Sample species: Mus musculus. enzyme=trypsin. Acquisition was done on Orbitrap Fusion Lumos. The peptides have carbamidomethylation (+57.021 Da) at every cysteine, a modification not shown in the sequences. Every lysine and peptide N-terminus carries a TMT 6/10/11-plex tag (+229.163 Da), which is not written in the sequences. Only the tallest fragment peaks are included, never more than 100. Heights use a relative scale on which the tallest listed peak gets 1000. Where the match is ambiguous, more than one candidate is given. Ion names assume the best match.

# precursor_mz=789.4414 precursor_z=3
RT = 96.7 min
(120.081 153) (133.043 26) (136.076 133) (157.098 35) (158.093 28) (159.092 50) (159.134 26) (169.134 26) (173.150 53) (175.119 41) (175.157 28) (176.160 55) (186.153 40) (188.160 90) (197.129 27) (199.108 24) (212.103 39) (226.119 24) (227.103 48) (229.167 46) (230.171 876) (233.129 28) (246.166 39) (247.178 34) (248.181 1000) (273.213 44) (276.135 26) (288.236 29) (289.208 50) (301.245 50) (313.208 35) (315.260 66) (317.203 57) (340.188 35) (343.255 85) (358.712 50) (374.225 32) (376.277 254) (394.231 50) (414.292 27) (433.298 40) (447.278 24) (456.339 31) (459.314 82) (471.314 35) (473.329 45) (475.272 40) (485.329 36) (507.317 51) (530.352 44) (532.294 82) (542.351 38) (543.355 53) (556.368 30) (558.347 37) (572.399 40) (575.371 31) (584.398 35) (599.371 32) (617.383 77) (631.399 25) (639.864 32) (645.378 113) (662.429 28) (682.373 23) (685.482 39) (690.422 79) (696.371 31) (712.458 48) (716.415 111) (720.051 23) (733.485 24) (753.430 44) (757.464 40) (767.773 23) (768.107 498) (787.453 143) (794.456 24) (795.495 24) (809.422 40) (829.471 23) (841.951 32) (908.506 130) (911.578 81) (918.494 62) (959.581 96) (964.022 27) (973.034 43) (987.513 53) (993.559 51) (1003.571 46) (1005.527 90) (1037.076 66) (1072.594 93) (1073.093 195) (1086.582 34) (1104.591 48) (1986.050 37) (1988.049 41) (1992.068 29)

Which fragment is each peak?
376.277: y1
507.317: y2
733.485: y4
959.581: y6
558.347: y7(2+)
317.203: b1
374.225: b2
475.272: b3
532.294: b4
645.378: b5
716.415: b6
787.453: b7
918.494: b8
1005.527: b9
1104.591: b10
987.513: b9-18
1086.582: b10-18
289.208: a1
447.278: a3
617.383: a5
768.107: precursor-64(3+)
230.171: tag ion

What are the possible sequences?
SGTGIAAMSVM[+15.9949]RPELIMK
Chance of being right: 99%

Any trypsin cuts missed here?
Zero.

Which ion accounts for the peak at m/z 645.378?
The ion b5 accounts for m/z 645.378: the first 5 residues (SGTGI), charge 1+.

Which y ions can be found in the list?
y1, y2, y4, y6 and y7.

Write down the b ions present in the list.
b1, b2, b3, b4, b5, b6, b7, b8, b9 and b10.